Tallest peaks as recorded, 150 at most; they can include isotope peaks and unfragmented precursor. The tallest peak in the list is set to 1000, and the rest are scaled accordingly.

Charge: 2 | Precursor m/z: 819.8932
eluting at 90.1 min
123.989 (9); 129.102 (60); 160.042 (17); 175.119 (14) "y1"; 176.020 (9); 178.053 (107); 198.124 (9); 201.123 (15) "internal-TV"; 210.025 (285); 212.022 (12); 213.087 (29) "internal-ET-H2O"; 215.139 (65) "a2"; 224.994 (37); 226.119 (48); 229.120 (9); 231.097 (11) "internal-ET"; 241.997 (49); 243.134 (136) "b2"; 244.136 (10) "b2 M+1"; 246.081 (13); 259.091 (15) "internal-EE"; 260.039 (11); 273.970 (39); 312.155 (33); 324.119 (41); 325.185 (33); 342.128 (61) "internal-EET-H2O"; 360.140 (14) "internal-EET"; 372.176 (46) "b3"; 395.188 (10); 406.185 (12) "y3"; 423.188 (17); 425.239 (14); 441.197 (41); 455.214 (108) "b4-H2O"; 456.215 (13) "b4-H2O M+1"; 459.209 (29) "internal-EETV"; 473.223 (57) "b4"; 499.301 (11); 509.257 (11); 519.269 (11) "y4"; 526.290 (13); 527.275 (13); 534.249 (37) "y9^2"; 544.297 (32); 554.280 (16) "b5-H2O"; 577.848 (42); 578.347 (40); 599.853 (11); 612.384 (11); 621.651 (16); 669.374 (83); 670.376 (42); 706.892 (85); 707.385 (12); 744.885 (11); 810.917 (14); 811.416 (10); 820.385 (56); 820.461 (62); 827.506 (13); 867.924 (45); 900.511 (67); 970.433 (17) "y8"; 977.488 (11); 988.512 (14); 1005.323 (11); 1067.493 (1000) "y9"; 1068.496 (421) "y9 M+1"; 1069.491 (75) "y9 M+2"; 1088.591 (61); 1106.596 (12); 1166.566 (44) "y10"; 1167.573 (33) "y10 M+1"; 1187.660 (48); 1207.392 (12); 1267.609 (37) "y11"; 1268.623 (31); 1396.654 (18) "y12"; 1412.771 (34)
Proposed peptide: IEETVPSSNYLAC(cam)R
Estimated probability: 0.99
Theoretical neutral mass: 1637.7719 Da; Error: -0.0 ppm; Intensity explained: 56%; Cleavages seen: 8 of 13; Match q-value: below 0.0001; Precursor neutral mass: 1637.772 Da; Order not shown by the fragments: I1-E2, S7-Y10, A12-C13

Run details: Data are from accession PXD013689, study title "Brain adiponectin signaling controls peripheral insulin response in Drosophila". Sample species: Drosophila melanogaster. Experimental condition: material: whole larvae lysate; extract: anti-Myc immunoprecipitation. Digestion was done with trypsin. Instrument = Q Exactive.